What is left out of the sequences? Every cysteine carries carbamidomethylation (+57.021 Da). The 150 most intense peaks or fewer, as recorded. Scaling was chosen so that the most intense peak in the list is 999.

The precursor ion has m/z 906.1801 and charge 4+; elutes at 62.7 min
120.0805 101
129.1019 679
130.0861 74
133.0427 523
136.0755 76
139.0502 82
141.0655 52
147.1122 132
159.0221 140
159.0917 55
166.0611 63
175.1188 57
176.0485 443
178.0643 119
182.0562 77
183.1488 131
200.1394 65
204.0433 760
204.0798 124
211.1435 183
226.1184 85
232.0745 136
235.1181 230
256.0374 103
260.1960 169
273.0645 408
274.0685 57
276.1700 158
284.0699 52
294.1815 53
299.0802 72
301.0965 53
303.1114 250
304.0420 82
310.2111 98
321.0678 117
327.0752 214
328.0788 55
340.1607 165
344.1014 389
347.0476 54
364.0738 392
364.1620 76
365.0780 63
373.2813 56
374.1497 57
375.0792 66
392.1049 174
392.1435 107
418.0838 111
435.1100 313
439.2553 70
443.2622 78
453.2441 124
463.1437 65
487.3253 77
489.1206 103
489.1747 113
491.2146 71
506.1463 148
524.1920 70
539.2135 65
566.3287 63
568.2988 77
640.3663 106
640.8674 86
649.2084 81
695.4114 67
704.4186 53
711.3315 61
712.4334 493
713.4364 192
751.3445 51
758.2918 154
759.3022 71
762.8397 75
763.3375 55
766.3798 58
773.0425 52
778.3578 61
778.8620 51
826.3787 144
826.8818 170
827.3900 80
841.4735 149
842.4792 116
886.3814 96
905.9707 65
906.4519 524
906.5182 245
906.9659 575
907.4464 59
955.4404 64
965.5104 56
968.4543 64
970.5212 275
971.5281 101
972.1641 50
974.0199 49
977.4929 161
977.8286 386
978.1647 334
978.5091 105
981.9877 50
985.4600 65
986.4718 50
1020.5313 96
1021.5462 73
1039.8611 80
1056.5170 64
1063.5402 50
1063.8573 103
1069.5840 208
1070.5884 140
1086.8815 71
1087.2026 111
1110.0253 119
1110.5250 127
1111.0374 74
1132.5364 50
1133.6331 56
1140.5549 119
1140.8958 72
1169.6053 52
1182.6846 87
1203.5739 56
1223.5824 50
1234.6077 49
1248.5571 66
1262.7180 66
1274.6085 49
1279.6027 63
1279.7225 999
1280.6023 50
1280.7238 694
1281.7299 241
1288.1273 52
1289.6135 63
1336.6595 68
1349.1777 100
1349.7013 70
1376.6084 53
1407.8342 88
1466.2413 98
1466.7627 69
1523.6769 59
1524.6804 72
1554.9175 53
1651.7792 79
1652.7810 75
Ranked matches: {"(carb)-CCAAADPHECYAKVFDEFKPLVEEPQNLIK": "99%"}
Mods: carbamylation on the N-terminus
Molecular formula: C159H241N41O50S3
Monoisotopic mass: 3620.6738 Da
Error: +4.8 ppm
Bonds covered: 16 of 29
From protein: Albumin (ALB, P02768)
Precursor neutral mass: 3620.691 Da
Stretches of unproven order: A5-D6, P7-F18, P25-Q26
Fragment ions: 1279.72 (y11) | 204.04 (b1) | 1280.72 (y11+i) | 129.10 (y1-H2O) | 133.04 (imm C(cam)) | 712.43 (y6) | 176.05 (a1) | 364.07 (b2) | 977.83 (y24³⁺+i) | 978.16 (y24³⁺+2i) | 435.11 (b3) | 970.52 (y8) | 303.11 (int(CAA)) | 1281.73 (y11+2i) | 1069.58 (y9) | 713.44 (y6+i) | 260.20 (y2) | 340.16 (int(PQN)) | 977.49 (y24³⁺) | 758.29 (int(PHECYA)) | 841.47 (y7) | 506.15 (b4) | 1070.59 (y9+i) | 147.11 (y1) | 453.24 (int(PQNL)) | 842.48 (y7+i) | 392.14 (int(FDE)) | 640.37 (y11²⁺) | 120.08 (imm F) | 971.53 (y8+i) | 310.21 (int(PLV)) | 1407.83 (y12) | 1182.68 (y10) | 640.87 (y11²⁺+i) | 568.30 (int(PLVEE)) | 487.33 (y4) | 136.08 (imm Y) | 364.16 (int(PHE)) | 130.09 (y1-NH3) | 491.21 (int(VFDE)) | 1086.88 (y28³⁺) | 524.19 (int(PHEC)) | 439.26 (int(PLVE)) | 695.41 (y6-NH3) | 539.21 (int(FDEF)) | 566.33 (int(PQNLI)) | 365.08 (b2+i) | 374.15 (int(CAAA)) | 373.28 (y3) | 704.42 (y12²⁺)

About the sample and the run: The specimen is from Homo sapiens. The sample: clinical group: histologically normal; time: fetal; material: heart; extract: basic reversed-phase peptide fractionation; method: basic reversed-phase fractionation, LTQ Orbitrap Elite; fraction: 14. Proteolysis: trypsin. How were the ions fragmented? By HCD.